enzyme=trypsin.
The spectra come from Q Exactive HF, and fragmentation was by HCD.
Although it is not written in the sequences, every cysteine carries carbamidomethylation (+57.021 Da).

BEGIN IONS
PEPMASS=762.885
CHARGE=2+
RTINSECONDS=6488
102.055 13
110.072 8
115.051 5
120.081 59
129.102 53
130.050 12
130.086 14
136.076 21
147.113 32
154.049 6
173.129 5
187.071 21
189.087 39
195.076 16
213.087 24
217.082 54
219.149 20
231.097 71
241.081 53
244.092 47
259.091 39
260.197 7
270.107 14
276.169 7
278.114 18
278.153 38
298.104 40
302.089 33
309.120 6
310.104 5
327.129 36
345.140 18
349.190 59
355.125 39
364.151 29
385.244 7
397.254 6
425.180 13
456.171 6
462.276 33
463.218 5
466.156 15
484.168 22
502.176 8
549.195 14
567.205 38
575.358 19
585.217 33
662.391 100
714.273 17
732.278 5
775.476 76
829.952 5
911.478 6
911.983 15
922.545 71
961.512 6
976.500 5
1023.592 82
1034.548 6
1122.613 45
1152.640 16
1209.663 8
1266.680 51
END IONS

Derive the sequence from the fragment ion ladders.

From precursor m/z 762.885 and charge 2+, the neutral mass comes to 1523.755 Da.

Series: y; read from: C-terminus; start: water plus a proton (19.018):
y1 147.113: +128.095 = K
y2 278.153: +131.040 = M
y3 349.190: +71.037 = A
y4 462.276: +113.086 = L/I
y5 575.358: +113.082 = L/I
y6 662.391: +87.033 = S
y7 775.476: +113.085 = L/I
y8 922.545: +147.069 = F
y9 1023.592: +101.047 = T
y10 1152.640: +129.048 = E
y11 1209.663: +57.023 = G
y12 1266.680: +57.017 = G
Remaining mass between the last y ion and MH+: 258.08 = a mass that would fit E + E

Beginning at a proton (1.007), read the b ions from the N-terminus:
b2 259.091: +258.084 = a mass that would fit E + E
b ion 502.176: +243.085 = a gap consistent with D + Q, or E + N, or G + W

Sequence with mass gaps: [258.084]GGETFLSLLAMK. L stands for leucine or isoleucine, which have the same mass.

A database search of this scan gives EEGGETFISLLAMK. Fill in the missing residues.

EE weighs 258.085, for the gap of 258.084.
Its calculated mass is 1523.754 Da, and the precursor gives 1523.755.

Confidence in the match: 0.99
Fragment annotation: a1 at 102.055; int GG at 115.051; imm. F at 120.081; y1-18 at 129.102; y1-17 at 130.086; y1 at 147.113; int EG at 187.071; a2 at 231.097; b2-18 at 241.081; int EGG at 244.092; b2 at 259.091; y2 at 278.153; b3-18 at 298.104; int GGET at 345.140; y3 at 349.190; b4-18 at 355.125; int SLLA at 385.244; y4 at 462.276; b5-18 at 484.168; b5 at 502.176; y5 at 575.358; b6-18 at 585.217; y6 at 662.391; b7-18 at 732.278; y7 at 775.476; y8 at 922.545; y9 at 1023.592; y10 at 1152.640; y11 at 1209.663; y12 at 1266.680